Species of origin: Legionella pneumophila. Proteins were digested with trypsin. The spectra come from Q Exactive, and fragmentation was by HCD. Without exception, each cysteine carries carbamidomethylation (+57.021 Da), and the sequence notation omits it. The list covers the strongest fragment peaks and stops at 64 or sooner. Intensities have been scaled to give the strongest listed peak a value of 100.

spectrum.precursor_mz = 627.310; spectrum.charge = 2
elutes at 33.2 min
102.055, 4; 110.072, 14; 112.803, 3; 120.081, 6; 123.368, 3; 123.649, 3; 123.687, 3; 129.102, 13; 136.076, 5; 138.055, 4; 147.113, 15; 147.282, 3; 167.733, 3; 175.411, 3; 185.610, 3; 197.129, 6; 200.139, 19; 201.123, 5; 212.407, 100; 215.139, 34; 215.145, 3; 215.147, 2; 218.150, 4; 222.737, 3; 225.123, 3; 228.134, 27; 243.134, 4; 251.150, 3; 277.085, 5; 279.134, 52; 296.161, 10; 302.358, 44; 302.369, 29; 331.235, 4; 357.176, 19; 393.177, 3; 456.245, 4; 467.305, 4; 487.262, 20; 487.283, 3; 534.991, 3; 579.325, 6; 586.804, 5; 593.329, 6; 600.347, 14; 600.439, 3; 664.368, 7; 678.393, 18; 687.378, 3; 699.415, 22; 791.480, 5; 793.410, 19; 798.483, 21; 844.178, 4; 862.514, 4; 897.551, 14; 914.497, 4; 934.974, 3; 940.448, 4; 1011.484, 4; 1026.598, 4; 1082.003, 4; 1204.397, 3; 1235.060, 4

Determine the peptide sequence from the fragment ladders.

At charge 2+, a precursor m/z of 627.310 gives a neutral mass of 1252.605 Da.

The y series goes from the C-terminus, and its starting value is water plus a proton (19.018):
y1 147.113: +128.095 = K
y2 218.150: +71.037 = A
y3 331.235: +113.085 = L/I
y5 593.329: +262.094 = perhaps D + F, or M + M (order unknown)
y6 664.368: +71.039 = A
y7 793.410: +129.042 = E
y8 940.448: +147.038 = M(+15.99)
y9 1011.484: +71.036 = A
What is left from the last y ion to MH+: 242.13 = perhaps E + L/I, or K + N (order unknown)

Partial sequence: [gap 242.13]AM[Oxidation]EA[gap 262.094]LAK. Read L as L or I.

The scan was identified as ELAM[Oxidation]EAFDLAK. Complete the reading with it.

EL weighs 242.127, for the gap of 242.13.
FD weighs 262.095, for the gap of 262.094.
The whole peptide comes to 1252.601 Da, against 1252.605 measured.

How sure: 99%
Identified fragments: 215.14 = a(2); 200.14 = y(2)-H2O; 793.41 = y(7); 147.11 = y(1); 129.10 = y(1)-H2O; 296.16 = b(3)-H2O; 664.37 = y(6); 120.08 = imm(F); 593.33 = y(5); 201.12 = y(2)-NH3; 243.13 = b(2); 1011.48 = y(9); 102.06 = a(1); 940.45 = y(8); 331.24 = y(3); 218.15 = y(2); 225.12 = b(2)-H2O